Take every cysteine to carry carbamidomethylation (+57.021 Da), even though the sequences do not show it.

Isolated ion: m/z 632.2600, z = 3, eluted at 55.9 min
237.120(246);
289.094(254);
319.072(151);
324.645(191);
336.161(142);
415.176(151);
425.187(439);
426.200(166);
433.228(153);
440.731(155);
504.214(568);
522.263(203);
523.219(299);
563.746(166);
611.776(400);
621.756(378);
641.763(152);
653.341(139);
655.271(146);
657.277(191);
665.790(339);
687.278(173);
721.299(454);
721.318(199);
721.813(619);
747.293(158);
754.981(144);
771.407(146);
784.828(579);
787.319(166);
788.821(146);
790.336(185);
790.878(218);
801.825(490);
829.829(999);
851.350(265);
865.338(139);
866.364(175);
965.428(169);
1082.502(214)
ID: TWHPEHFFCAQCGAF - 0.99
Mods: only the fixed ones; Chemical formula: C87H111N23O22S2; Calculated monoisotopic mass: 1893.7715 Da; Precursor mass error: -7.1 ppm; Share of listed intensity explained: 30%; Protein's organism: Homo sapiens; Termini: one end was not made by the enzyme; Residues the ladder does not order: T1-H3, E5-F8, C12-G13
Explained peaks:
- y2, 237.12
- internal CGA, 289.09
- b3, 425.19
- b9(2+), 621.76
- b10(2+), 657.28
- y11(2+), 687.28
- b11(2+), 721.32
- b13(2+), 829.83
- b14(2+), 865.34
- b8, 1082.50

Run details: Sampled organism(s): Homo sapiens. Sample conditions: material: esophagogastric junction tissue. Digestion: trypsin. The instrument was autoflex.